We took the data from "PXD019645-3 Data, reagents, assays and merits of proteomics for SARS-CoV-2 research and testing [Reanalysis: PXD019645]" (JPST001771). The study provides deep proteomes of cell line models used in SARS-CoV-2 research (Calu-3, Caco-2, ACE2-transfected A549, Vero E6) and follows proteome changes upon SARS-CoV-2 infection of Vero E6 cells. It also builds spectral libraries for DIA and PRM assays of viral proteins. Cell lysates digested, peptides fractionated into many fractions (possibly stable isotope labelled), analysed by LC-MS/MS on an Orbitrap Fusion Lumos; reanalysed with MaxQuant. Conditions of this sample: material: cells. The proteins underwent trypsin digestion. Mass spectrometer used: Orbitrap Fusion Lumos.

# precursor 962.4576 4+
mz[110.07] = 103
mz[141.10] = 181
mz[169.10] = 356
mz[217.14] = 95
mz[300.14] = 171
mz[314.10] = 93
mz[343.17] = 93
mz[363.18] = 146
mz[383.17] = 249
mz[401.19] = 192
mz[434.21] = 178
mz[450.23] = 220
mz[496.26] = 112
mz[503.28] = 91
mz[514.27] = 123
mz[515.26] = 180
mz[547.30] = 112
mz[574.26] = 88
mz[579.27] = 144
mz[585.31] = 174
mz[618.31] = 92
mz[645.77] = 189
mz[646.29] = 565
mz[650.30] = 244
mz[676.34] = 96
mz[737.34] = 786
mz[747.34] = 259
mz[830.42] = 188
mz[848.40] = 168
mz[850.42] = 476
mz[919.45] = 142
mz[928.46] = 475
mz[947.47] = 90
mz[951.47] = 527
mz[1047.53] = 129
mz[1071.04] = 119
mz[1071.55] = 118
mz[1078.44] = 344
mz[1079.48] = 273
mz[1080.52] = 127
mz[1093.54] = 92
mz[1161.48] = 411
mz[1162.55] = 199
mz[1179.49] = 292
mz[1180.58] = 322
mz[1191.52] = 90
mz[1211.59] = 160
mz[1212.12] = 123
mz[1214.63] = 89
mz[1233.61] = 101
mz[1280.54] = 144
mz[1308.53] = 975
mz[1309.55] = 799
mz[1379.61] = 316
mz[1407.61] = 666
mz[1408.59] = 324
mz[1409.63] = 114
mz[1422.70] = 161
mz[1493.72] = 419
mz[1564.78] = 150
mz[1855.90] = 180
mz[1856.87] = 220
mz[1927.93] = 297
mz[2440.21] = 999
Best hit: RADTAMTTDDTEVPAMTLAPGHAALETQTLSAETSSR, probability 99%
Theoretical neutral mass: 3845.8048 Da; Precursor mass error: -0.9 ppm; Explained intensity: 75%; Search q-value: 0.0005; Observed mass: 3845.801 Da
Explained peaks:
mz[110.07] = 103 = imm H
mz[141.10] = 181 = internal-PA-CO
mz[169.10] = 356 = internal-PA
mz[217.14] = 95 = n/a
mz[300.14] = 171 = internal-PAM
mz[314.10] = 93 = n/a
mz[343.17] = 93 = b3
mz[363.18] = 146 = internal-APGH
mz[383.17] = 249 = n/a
mz[401.19] = 192 = internal-PAMT
mz[434.21] = 178 = internal-PGHAA
mz[450.23] = 220 = y4
mz[496.26] = 112 = n/a
mz[503.28] = 91 = n/a
mz[514.27] = 123 = internal-PAMTL
mz[515.26] = 180 = b5
mz[547.30] = 112 = internal-PGHAAL
mz[574.26] = 88 = n/a
mz[579.27] = 144 = y5
mz[585.31] = 174 = internal-PAMTLA
mz[618.31] = 92 = n/a
mz[645.77] = 189 = b12-H2O++
mz[646.29] = 565 = b6
mz[650.30] = 244 = y6
mz[676.34] = 96 = n/a
mz[737.34] = 786 = y7
mz[747.34] = 259 = b7
mz[830.42] = 188 = n/a
mz[848.40] = 168 = b8
mz[850.42] = 476 = y8
mz[919.45] = 142 = y18-H2O++
mz[928.46] = 475 = y18++
mz[947.47] = 90 = n/a
mz[951.47] = 527 = y9
mz[1047.53] = 129 = n/a
mz[1071.04] = 119 = y21++
mz[1071.55] = 118 = n/a
mz[1078.44] = 344 = b10
mz[1079.48] = 273 = n/a
mz[1080.52] = 127 = n/a
mz[1093.54] = 92 = n/a
mz[1161.48] = 411 = b11-H2O
mz[1162.55] = 199 = y11-H2O
mz[1179.49] = 292 = b11
mz[1180.58] = 322 = y11
mz[1191.52] = 90 = n/a
mz[1211.59] = 160 = y24-H2O++
mz[1212.12] = 123 = n/a
mz[1214.63] = 89 = n/a
mz[1233.61] = 101 = n/a
mz[1280.54] = 144 = a12
mz[1308.53] = 975 = b12
mz[1309.55] = 799 = n/a
mz[1379.61] = 316 = a13
mz[1407.61] = 666 = b13
mz[1408.59] = 324 = n/a
mz[1409.63] = 114 = n/a
mz[1422.70] = 161 = y13
mz[1493.72] = 419 = y14
mz[1564.78] = 150 = y15
mz[1855.90] = 180 = y18
mz[1856.87] = 220 = n/a
mz[1927.93] = 297 = n/a
mz[2440.21] = 999 = y24